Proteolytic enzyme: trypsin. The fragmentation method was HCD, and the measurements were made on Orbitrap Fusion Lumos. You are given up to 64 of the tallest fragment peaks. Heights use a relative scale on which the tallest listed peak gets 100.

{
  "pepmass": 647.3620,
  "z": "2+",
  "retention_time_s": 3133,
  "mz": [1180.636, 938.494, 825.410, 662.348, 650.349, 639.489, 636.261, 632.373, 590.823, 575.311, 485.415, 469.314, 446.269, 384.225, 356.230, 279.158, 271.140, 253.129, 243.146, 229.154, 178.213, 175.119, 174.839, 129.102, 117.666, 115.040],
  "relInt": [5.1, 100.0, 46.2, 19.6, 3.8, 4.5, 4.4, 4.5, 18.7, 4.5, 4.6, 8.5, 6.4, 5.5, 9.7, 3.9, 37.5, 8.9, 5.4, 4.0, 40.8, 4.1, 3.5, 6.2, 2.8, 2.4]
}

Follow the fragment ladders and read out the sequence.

The precursor m/z of 647.3620 at charge 2+ translates to a neutral mass of 1292.709 Da.

y ladder (C-terminus first), start = water + proton (19.018):
y1 175.119: +156.101 = R
y(n) 446.269: +271.150 = residues not identified by this step
y(n) 575.311: +129.042 = E
y(n) 662.348: +87.037 = S
y(n) 825.410: +163.062 = Y
y(n) 938.494: +113.084 = L/I
y(n) 1180.636: +242.142 = tentatively E + L/I, or K + N, order unknown
Spacing between the final y ion and MH+: 113.08 = L/I

b ladder (N-terminus first), start = proton (1.007):
b(n) 356.230: +355.223 = residues not identified by this step
b(n) 469.314: +113.084 = L/I
b(n) 632.373: +163.059 = Y

Putting the steps together: L(242.142 Da)LYSE(271.150 Da)R. This is not a full sequence. Any L could be I.

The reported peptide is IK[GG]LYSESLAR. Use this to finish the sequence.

K[GG] weighs 242.138, for the gap of 242.142.
SLA weighs 271.153, for the gap of 271.150.
The peptide's calculated mass is 1292.709 Da.

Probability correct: 99%
Fragment annotation:
175.119 y1
446.269 y4
575.311 y5
662.348 y6
825.410 y7
938.494 y8
1180.636 y9
590.823 y9²⁺
356.230 b2
469.314 b3
632.373 b4
279.158 y5-H2O²⁺